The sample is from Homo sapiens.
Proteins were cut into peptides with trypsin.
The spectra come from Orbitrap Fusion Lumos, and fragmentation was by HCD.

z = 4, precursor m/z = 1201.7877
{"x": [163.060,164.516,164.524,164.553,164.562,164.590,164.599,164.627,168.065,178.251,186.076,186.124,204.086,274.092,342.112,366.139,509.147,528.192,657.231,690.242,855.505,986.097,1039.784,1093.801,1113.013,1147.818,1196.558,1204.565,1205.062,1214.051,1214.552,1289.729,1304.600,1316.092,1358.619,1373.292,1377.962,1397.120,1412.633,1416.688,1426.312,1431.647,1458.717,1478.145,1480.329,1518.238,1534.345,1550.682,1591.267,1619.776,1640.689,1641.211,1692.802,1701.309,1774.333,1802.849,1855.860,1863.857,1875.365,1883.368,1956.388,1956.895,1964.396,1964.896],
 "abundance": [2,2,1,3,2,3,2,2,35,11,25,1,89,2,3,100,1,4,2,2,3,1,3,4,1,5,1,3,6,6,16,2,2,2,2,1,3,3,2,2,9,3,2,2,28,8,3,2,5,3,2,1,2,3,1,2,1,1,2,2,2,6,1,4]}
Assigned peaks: none
Matches: unknown
Measured neutral mass: 4803.122 Da